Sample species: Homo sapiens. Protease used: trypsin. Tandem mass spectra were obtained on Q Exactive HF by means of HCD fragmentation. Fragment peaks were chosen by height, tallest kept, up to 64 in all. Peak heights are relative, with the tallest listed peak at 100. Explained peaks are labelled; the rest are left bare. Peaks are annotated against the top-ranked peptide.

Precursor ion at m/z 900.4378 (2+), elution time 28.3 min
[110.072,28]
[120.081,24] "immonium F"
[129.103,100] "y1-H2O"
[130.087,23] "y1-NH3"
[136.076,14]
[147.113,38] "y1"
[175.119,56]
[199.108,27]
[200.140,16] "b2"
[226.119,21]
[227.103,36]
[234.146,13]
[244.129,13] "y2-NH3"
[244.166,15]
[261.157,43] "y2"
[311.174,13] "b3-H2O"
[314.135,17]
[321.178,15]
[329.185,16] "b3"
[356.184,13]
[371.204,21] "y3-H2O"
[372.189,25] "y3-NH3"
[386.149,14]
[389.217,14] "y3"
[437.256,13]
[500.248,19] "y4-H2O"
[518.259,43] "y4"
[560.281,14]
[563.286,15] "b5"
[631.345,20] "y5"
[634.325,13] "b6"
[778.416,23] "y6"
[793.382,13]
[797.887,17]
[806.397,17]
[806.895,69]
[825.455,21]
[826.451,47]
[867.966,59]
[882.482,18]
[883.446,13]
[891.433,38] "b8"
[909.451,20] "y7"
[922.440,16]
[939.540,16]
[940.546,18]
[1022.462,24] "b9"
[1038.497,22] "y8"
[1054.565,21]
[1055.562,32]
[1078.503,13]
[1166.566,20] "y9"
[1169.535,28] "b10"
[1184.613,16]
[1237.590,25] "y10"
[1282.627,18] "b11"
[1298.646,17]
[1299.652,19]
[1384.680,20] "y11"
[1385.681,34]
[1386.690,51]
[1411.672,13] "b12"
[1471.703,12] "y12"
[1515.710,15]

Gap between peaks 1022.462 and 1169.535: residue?
It works out to 147.073, which fits phenylalanine (F) (residue mass 147.068).

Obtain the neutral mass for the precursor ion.
M = (m/z − 1.00728) × 2 = 1798.861 Da.

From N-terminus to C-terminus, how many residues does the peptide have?
Number of residues: 15.

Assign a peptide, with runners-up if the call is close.
* KAESFAQEMFIEQNK - very strong, 99%

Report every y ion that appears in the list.
y1, y2, y3, y4, y5, y6, y7, y8, y9, y10, y11 and y12.

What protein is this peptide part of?
Shootin-1 (SHTN1, A0MZ66), residues 230 to 244.

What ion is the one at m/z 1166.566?
For m/z 1166.566, the assignment is y9: the last 9 residues (QEMFIEQNK), charge 1+.